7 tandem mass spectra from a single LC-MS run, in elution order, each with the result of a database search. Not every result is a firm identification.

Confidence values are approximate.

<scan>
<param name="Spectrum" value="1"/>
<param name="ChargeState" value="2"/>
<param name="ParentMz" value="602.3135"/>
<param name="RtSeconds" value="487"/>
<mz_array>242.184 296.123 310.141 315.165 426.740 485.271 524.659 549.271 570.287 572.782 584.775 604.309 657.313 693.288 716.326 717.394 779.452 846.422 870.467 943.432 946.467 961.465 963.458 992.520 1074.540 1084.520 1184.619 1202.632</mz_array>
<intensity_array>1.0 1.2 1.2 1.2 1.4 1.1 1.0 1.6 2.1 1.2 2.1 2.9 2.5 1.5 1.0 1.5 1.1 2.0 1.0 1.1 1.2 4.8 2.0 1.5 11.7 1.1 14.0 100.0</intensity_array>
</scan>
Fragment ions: none
Peptide: unknown

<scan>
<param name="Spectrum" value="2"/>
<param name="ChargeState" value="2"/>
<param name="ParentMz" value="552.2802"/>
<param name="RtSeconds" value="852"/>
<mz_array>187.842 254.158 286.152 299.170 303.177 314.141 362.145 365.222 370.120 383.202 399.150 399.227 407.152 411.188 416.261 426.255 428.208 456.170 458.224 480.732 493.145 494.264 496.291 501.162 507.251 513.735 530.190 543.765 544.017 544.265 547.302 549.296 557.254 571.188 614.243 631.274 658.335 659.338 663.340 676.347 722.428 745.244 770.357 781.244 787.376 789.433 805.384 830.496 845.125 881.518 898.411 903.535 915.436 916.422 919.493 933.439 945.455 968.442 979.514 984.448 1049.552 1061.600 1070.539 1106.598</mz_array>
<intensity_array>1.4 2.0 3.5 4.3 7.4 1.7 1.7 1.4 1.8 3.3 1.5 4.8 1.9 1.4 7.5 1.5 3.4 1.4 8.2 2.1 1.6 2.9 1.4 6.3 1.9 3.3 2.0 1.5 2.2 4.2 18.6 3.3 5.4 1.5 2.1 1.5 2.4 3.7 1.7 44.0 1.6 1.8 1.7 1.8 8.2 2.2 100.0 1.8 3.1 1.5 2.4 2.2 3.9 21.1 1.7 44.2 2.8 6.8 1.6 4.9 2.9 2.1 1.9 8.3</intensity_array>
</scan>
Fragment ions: 299.170 b3; 411.188 b4-NH3; 428.208 b4; 458.224 y7-H2O++; 543.765 prec-NH3++; 547.302 y4; 557.254 b5; 658.335 y5-H2O; 676.347 y5; 787.376 y6-H2O; 805.384 y6; 915.436 y7-H2O; 916.422 y7-NH3; 933.439 y7
Peptide: AVQEETRDR [less likely, 30%]; or none of these [more likely than not, 70%]

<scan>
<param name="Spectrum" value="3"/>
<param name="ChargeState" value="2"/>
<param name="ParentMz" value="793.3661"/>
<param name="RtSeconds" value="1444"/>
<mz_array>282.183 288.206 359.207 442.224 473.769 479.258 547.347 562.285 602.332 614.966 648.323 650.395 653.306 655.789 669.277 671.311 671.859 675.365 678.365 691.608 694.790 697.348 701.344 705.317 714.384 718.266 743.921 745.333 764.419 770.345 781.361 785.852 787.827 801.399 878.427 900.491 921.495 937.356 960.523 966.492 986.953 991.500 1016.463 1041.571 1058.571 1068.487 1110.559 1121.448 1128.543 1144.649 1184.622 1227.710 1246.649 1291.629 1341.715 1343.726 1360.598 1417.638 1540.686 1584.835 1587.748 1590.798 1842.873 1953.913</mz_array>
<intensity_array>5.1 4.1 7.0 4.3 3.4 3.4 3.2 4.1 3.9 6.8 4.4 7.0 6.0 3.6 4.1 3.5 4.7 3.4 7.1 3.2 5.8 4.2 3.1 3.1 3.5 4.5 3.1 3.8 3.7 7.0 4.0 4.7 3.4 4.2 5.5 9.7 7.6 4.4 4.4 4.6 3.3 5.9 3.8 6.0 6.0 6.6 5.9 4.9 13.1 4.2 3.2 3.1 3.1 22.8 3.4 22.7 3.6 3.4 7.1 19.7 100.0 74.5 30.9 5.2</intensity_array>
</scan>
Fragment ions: none
Peptide: unassigned

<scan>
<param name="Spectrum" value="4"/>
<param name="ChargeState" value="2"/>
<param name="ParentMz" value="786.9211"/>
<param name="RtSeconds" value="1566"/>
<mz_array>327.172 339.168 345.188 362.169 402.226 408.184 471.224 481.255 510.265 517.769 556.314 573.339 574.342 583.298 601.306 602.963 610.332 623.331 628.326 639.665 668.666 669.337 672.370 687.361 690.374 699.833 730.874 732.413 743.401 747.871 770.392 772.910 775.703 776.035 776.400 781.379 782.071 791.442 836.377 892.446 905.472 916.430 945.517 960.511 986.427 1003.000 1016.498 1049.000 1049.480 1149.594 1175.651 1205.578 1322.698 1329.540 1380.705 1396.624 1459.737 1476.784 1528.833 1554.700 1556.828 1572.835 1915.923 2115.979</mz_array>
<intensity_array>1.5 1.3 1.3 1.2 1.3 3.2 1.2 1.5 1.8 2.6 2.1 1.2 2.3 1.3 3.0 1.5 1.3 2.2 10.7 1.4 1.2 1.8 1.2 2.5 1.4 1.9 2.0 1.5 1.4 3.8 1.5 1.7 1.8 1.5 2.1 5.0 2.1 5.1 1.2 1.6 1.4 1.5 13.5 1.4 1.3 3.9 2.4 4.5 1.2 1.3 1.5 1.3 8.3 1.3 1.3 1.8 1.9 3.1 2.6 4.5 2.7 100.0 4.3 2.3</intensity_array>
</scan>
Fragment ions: none
Peptide: unassigned

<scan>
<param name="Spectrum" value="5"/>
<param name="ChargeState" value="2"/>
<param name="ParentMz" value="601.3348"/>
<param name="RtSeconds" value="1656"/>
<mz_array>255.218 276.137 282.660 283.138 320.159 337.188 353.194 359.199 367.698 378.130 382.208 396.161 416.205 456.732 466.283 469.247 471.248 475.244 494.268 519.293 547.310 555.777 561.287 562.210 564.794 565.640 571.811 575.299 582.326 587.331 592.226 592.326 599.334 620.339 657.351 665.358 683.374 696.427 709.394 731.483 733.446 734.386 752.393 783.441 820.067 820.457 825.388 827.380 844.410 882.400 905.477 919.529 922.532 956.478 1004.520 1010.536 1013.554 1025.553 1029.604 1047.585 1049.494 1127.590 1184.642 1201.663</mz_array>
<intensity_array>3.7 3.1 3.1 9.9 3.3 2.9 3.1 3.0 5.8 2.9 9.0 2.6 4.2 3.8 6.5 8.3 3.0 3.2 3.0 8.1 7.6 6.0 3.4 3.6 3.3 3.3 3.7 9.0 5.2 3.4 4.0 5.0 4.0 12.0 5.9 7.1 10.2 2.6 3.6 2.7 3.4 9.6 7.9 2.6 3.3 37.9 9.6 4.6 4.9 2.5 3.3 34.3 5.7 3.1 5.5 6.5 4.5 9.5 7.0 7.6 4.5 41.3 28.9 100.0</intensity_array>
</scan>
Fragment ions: none
Peptide: none found

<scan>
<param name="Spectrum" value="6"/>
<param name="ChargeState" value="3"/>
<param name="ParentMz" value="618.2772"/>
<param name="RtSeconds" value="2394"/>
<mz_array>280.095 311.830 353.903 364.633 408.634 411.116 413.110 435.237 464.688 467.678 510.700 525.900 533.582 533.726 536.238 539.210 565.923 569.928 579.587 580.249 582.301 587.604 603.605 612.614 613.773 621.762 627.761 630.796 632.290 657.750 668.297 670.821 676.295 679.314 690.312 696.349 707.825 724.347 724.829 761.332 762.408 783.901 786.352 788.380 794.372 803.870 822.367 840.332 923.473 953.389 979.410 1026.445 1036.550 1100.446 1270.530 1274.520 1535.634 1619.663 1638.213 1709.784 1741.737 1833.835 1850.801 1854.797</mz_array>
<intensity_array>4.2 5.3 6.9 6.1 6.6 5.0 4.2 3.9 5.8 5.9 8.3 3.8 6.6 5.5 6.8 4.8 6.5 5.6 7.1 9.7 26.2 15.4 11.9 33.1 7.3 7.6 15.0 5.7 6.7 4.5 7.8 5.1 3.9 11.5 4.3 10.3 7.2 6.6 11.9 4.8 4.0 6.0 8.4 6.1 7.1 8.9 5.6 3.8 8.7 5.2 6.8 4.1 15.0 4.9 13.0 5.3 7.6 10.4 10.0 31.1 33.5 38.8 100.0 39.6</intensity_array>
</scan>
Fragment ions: none
Peptide: unknown

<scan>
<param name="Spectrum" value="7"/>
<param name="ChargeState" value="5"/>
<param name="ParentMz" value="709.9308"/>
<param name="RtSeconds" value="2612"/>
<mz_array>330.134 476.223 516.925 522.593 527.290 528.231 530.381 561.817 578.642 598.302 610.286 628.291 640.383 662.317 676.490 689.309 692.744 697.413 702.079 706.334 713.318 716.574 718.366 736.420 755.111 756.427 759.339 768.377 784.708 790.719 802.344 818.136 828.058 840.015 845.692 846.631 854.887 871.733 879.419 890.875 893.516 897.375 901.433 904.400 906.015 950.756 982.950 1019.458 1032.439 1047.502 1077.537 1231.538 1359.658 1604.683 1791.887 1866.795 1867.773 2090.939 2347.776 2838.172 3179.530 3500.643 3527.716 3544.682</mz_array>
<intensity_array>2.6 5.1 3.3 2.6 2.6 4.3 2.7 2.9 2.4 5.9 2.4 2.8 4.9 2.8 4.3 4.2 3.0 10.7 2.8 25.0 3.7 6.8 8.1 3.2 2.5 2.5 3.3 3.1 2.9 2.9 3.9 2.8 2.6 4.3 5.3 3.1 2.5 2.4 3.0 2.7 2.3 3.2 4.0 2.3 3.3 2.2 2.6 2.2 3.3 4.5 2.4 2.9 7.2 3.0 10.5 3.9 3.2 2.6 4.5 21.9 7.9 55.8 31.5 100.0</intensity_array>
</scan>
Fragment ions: none
Peptide: unknown

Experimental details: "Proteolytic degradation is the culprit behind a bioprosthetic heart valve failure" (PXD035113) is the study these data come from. Organism: Homo sapiens. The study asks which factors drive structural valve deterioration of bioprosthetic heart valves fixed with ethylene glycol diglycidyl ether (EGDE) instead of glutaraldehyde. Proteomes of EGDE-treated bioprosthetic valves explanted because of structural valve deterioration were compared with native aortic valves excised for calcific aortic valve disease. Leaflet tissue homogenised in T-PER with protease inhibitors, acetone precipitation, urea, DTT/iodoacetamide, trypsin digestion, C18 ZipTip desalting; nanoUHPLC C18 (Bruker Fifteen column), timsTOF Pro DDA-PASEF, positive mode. The proteins underwent trypsin digestion.